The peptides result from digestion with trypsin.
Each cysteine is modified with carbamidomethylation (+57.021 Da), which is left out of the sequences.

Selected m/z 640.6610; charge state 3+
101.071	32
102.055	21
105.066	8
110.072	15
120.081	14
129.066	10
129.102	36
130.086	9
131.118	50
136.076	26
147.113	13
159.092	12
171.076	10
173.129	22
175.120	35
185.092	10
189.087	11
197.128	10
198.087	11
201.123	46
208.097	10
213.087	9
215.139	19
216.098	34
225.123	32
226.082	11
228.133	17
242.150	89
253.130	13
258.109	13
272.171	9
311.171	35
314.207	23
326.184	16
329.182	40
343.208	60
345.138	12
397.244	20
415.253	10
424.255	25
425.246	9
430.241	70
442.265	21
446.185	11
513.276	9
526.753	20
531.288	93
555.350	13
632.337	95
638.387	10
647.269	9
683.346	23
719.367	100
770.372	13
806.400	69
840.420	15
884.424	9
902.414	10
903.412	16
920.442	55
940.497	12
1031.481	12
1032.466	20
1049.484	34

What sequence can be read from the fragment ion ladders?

Charge 3+ and m/z 640.6610 put the neutral mass of the precursor at 1918.961 Da.

The y series is read from the C-terminus and starts from water plus a proton (19.018):
y1 175.120: +156.102 = R
y3 343.208: +168.088 = perhaps A + P (order unknown)
y4 430.241: +87.033 = S
y5 531.288: +101.047 = T
y6 632.337: +101.049 = T
y7 719.367: +87.030 = S
y8 806.400: +87.033 = S
y9 920.442: +114.042 = N
y10 1049.484: +129.042 = E
MH+ - last y ion: 870.48 = an unread stretch

Reading from the N-terminal end, the b series starts at a proton (1.007):
b2 242.150: +241.143 = perhaps L/I + Q (order unknown)
b3 329.182: +87.032 = S
b4 442.265: +113.083 = L/I
b5 555.350: +113.085 = L/I

Joining the ladders at b 555.350 and y 1049.484: 316.14 = perhaps C(+57.02) + R (order unknown)

Result: [241.143]SLL[316.14]ENSSTTS[168.088]R, incomplete where a mass is shown. Any L could be I.

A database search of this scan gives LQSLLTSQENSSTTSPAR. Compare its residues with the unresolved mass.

LQ weighs 241.143, for the gap of 241.143.
TSQ weighs 316.138, for the gap of 316.14.
PA weighs 168.090, for the gap of 168.088.
The whole peptide comes to 1918.960 Da, against 1918.961 measured.

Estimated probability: 99%
Ions assigned:
- 101.071: Imm-Q
- 102.055: Imm-E
- 171.076: int. TS-H2O
- 173.129: int. SL-CO
- 175.120: y1
- 185.092: int. SP
- 189.087: int. TS
- 197.128: int. LT-H2O
- 198.087: int. QS-H2O
- 201.123: int. SL
- 215.139: int. LT
- 216.098: int. QS
- 225.123: b2-NH3
- 242.150: b2
- 258.109: int. QE
- 311.171: b3-H2O
- 314.207: int. SLL
- 326.184: y3-NH3
- 329.182: b3
- 343.208: y3
- 345.138: int. SQE
- 415.253: int. SLLT
- 424.255: b4-H2O
- 430.241: y4
- 442.265: b4
- 446.185: int. TSQE
- 513.276: y5-H2O
- 531.288: y5
- 555.350: b5
- 632.337: y6
- 638.387: b6-H2O
- 719.367: y7
- 806.400: y8
- 903.412: y9-NH3
- 920.442: y9
- 1031.481: y10-H2O
- 1032.466: y10-NH3
- 1049.484: y10